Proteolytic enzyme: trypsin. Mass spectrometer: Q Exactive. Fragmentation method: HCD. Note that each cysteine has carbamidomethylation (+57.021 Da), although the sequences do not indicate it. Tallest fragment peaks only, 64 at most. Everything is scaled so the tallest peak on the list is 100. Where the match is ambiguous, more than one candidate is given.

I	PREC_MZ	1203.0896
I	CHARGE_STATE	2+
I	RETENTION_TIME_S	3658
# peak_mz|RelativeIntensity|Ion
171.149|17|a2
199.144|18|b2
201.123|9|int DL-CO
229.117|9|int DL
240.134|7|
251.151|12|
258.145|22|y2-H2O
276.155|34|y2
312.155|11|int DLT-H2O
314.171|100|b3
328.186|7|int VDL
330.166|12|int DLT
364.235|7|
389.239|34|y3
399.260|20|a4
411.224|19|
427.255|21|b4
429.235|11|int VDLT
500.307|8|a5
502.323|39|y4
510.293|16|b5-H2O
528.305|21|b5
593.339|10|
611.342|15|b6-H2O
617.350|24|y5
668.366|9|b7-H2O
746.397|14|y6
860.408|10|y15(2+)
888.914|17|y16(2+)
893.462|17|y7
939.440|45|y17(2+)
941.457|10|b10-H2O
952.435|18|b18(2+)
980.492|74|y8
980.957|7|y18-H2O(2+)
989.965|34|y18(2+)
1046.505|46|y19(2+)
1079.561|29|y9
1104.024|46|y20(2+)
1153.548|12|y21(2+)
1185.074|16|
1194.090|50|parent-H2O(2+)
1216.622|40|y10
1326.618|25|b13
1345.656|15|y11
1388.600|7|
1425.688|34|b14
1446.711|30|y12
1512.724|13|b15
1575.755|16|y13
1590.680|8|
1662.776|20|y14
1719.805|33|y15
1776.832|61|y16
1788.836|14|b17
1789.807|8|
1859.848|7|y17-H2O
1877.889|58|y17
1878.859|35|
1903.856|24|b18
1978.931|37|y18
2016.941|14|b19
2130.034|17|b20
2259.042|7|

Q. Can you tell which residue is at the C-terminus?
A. The residue is lysine (K).

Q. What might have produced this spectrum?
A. {"VVDLTTGGSETEHVSFEDLLEK": "99%"}

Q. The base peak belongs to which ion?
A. The m/z 314.171 peak is b3, meaning the first 3 residues (VVD), charge 1+.